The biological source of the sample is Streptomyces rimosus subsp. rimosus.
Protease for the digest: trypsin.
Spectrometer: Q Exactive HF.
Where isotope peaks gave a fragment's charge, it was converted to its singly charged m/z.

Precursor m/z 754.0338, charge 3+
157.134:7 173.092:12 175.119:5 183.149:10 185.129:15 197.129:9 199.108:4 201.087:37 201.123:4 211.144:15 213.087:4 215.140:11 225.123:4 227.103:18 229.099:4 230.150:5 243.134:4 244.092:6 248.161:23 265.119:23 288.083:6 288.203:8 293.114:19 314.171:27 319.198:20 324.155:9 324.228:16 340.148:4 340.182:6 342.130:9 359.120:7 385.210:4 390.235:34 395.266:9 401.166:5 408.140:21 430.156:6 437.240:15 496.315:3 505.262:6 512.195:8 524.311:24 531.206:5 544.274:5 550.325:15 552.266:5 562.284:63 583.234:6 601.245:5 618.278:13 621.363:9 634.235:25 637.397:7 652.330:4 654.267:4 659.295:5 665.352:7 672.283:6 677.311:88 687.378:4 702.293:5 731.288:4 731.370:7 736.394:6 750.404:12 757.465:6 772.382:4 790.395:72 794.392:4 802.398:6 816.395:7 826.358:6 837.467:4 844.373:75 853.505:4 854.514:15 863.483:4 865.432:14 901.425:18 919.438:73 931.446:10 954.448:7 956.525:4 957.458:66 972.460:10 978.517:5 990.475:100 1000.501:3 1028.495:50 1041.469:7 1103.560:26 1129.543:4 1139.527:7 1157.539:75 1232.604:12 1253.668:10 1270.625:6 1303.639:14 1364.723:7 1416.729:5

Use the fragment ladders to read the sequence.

Converting the precursor at m/z 754.0338 (3+) to neutral mass gives 2259.080 Da.

From the C-terminus, the y series, with water plus one proton (19.018) as its origin:
y2 248.161: +229.143 = a gap consistent with K + T
y3 319.198: +71.037 = A
y4 390.235: +71.037 = A
y5 505.262: +115.027 = D
y6 562.284: +57.022 = G
y7 677.311: +115.027 = D
y8 790.395: +113.084 = L/I
y9 919.438: +129.043 = E
y10 990.475: +71.037 = A
y11 1103.560: +113.085 = L/I
y12 1232.604: +129.044 = E
y13 1303.639: +71.035 = A
y14 1416.729: +113.090 = L/I
How far from the last y ion to MH+? 843.36 = a stretch that the mass alone does not identify

b series, read from the N-terminus, starting from a proton (1.007):
b2 293.114: +292.107 = a gap consistent with E + Y
b3 408.140: +115.026 = D
b5 634.235: +226.095 = a gap consistent with E + P
b6 731.288: +97.053 = P
b7 844.373: +113.085 = L/I
b8 957.458: +113.085 = L/I
b9 1028.495: +71.037 = A
b10 1157.539: +129.044 = E
b11 1270.625: +113.086 = L/I

Combined: <292.107>D<226.095>PLLAELAELDGDAA<229.143>. These steps give only the mass of each gap. L stands for leucine or isoleucine, which have the same mass.

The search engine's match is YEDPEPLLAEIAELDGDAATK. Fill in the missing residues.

Gap 292.107 -> YE (292.106)
Gap 226.095 -> PE (226.095)
Gap 229.143 -> TK (229.143)
The peptide's calculated mass is 2259.079 Da.

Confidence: firm, 99%
Interpreted peaks: 157.134 internal-LA-CO | 173.092 internal-AT | 183.149 internal-PL-CO | 185.129 internal-LA | 199.108 internal-PE-CO | 201.087 internal-AE | 211.144 internal-PL | 213.087 internal-DP | 215.140 internal-EI-CO | 225.123 internal-EI-H2O | 227.103 internal-PE | 230.150 y2-H2O | 243.134 internal-EI | 244.092 internal-GDA | 248.161 y2 | 265.119 a2 | 288.083 internal-DGD | 293.114 b2 | 314.171 internal-LAE | 319.198 y3 | 324.155 internal-PEP | 324.228 internal-PLL | 342.130 internal-EDP | 359.120 internal-DGDA | 385.210 internal-AEIA | 390.235 y4 | 395.266 internal-PLLA | 401.166 internal-LDGD | 408.140 b3 | 437.240 internal-PEPL | 505.262 y5 | 524.311 internal-PLLAE | 544.274 y6-H2O | 550.325 internal-PEPLL | 562.284 y6 | 621.363 internal-PEPLLA | 634.235 b5 | 637.397 internal-PLLAEI | 659.295 y7-H2O | 677.311 y7 | 731.288 b6 | 772.382 y8-H2O | 790.395 y8 | 826.358 b7-H2O | 844.373 b7 | 901.425 y9-H2O | 919.438 y9 | 957.458 b8 | 972.460 y10-H2O | 990.475 y10 | 1000.501 a9 | 1028.495 b9 | 1103.560 y11 | 1129.543 a10 | 1139.527 b10-H2O | 1157.539 b10 | 1232.604 y12 | 1270.625 b11 | 1303.639 y13 | 1416.729 y14